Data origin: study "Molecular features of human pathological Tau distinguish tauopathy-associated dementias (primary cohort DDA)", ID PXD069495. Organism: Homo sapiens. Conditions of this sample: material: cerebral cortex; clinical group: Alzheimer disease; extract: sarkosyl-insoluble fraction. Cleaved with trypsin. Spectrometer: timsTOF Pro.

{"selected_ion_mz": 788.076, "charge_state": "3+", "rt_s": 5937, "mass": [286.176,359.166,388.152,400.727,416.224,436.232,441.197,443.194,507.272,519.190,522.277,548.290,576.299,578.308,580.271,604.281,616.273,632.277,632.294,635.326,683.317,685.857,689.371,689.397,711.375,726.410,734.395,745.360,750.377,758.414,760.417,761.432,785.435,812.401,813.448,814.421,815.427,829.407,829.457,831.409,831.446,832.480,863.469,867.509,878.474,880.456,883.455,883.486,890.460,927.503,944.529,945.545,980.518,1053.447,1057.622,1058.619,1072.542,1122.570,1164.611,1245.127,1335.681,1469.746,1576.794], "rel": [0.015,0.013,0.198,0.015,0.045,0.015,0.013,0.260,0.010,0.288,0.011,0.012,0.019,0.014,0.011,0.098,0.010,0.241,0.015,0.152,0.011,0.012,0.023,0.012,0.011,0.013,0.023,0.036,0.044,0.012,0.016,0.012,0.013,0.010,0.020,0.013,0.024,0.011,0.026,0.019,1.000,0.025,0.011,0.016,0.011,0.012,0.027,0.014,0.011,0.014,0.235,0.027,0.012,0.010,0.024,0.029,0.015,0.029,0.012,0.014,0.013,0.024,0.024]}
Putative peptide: C(pam)SLLVLENELNAELGLSGASMK
P(correct): 60%
Measured neutral mass: 2361.206 Da
Matched peaks: y8 (750.377), b7 (829.457), b9 (1072.542), y9 (863.469), y6 (580.271)